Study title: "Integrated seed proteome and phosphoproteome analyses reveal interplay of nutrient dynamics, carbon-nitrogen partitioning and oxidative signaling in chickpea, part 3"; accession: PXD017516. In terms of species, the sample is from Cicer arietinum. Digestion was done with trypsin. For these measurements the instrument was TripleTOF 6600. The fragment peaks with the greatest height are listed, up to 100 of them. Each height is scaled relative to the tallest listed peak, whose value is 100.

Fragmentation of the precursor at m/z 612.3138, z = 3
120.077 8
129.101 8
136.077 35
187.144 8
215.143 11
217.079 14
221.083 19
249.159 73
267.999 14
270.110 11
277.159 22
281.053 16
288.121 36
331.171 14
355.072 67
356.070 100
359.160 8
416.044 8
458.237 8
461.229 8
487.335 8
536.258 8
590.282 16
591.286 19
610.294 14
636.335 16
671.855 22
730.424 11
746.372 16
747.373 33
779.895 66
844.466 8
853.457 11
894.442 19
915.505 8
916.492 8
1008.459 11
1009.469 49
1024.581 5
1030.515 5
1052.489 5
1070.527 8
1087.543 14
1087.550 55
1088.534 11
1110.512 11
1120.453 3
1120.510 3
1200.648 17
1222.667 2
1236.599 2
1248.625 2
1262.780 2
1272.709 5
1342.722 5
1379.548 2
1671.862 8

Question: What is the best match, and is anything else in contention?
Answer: YLSEAALGDANQDAIKR (prob. 99%)

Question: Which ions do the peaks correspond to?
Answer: 487.335 [y4]; 730.424 [y6 +QD]; 844.466 [y7 +N]; 915.505 [y8 +A]; 1030.515 [y9 +D]; 1087.550 [y10 +G]; 1200.648 [y11 +L]; 636.335 [y12²⁺ +A]; 1342.722 [y13 +A]; 671.855 [y13²⁺]; 779.895 [y15²⁺ +SE]; 1671.862 [y16 +L]; 277.159 [b2 +YL]; 1070.527 [y10-NH3]; 249.159 [a2]; 270.110 [int. SEA-H2O]; 288.121 [int. SEA]; 136.077 [immonium Y]

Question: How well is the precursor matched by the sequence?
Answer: The theoretical m/z is 612.3146, which gives an error of -1.4 ppm.

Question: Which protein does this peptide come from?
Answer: Ribulose bisphosphate carboxylase/oxygenase activase, chloroplastic (LOC101512000, A0A1S2YDB4), residues 418 to 434.

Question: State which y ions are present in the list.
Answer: y4, y6, y7, y8, y9, y10, y11, y12, y13, y15 and y16.

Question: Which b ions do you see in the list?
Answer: b2.